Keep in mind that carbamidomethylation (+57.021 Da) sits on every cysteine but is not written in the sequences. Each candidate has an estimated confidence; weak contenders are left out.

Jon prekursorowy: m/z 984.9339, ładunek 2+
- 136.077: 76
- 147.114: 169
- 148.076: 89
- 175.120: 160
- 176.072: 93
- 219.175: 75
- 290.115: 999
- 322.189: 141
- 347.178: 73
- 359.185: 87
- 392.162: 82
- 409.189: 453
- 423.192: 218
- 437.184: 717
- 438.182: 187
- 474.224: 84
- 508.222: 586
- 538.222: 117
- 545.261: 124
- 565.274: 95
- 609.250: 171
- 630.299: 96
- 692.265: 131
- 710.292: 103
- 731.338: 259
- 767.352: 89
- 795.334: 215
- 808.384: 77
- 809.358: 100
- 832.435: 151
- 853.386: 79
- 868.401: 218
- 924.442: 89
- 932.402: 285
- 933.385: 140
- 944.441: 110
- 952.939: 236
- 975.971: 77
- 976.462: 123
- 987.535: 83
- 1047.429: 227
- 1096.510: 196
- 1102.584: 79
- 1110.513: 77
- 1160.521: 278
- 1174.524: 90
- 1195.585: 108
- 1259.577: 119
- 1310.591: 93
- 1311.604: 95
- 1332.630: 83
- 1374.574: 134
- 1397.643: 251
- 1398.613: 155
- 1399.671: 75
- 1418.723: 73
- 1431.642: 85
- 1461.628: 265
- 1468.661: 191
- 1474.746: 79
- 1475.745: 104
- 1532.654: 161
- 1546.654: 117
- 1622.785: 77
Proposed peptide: [Formyl]-FNFASDVLDHWADM[Oxidation]EK (very likely, 90%)
PTMs: formylation on the N-terminus and oxidation on M14; Precursor mass error: +8.8 ppm; Backbone bonds with an ion: 14 of 15; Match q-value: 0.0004; Order not fixed by the main ion series: M14-E15
Assigned peaks: y1 (147.114) | y3 (423.192) | y4 (538.222) | y5 (609.250) | y6 (795.334) | y7 (932.402) | y8 (1047.429) | y9 (1160.521) | y10 (1259.577) | y10^2+ (630.299) | y11 (1374.574) | y12 (1461.628) | y13 (1532.654) | b1 (176.072) | b2 (290.115) | b3 (437.184) | b4 (508.222) | b6 (710.292) | b7 (809.358) | b10 (1174.524) | b12 (1431.642) | b13 (1546.654) | y4-CH4SO (474.224) | y5-CH4SO (545.261) | y6-CH4SO (731.338) | y7-CH4SO (868.401) | y9-CH4SO (1096.510) | y10-CH4SO (1195.585) | y12-CH4SO (1397.643) | b6-H2O (692.265) | a1 (148.076) | a3 (409.189)

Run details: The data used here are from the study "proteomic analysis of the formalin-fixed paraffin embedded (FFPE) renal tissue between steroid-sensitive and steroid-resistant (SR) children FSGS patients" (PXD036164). This one is from Homo sapiens. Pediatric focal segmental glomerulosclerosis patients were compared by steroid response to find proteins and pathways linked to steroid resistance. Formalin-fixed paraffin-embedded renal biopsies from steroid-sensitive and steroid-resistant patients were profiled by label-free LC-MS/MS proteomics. Conditions of this sample: material: kidney biopsy, formalin-fixed paraffin-embedded; clinical group: focal segmental glomerulosclerosis (children). The digesting enzyme was trypsin. MS instrument: Q Exactive HF | fragmentation: HCD.